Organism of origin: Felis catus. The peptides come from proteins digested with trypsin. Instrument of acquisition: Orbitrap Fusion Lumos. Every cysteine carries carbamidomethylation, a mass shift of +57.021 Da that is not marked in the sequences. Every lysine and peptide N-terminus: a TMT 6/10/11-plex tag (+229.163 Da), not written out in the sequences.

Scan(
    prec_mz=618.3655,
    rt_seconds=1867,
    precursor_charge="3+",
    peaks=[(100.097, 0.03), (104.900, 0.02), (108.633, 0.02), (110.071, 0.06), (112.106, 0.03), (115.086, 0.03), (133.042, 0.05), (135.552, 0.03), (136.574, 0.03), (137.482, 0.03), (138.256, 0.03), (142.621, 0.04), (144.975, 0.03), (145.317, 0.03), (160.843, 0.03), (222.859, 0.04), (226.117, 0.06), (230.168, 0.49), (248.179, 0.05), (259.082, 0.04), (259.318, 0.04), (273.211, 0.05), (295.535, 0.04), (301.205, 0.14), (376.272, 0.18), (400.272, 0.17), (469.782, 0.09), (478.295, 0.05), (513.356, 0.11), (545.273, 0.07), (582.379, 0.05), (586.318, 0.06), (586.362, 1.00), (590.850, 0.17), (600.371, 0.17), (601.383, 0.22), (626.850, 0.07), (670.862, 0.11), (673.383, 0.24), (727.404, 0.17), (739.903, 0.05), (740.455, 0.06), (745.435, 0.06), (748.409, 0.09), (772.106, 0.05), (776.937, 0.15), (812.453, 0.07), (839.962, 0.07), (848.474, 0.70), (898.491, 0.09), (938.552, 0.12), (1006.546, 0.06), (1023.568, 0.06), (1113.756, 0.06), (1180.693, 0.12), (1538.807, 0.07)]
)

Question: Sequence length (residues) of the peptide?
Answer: Its length is 12 residues.

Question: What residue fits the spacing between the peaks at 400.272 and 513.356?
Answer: Subtraction gives 113.084, which matches the residue mass of leucine or isoleucine (L/I) (113.084).

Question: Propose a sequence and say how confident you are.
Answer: AVLCPQPTRPQK
How sure: 0.99

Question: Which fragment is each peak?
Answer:
133.04,C(cam) immonium
230.17,tag ion
273.21,a1
301.21,b1
376.27,y1
400.27,b2
469.78,y6-NH3 2+
478.30,y6 2+
513.36,b3
590.85,y8 2+
601.38,y3
626.85,b9 2+
670.86,y9 2+
673.38,b4
727.40,y10 2+
740.46,y4-NH3
776.94,y11 2+
898.49,b6
938.55,y6-NH3
1180.69,y8

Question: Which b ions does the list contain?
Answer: b1, b2, b3, b4, b6 and b9.

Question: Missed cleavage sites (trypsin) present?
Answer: None present.

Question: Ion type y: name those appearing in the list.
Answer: y1, y3, y6, y8, y9, y10 and y11.

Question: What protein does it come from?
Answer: Rac family small GTPase 2 (RAC2, A0ABI7Z930), residues 185 to 196.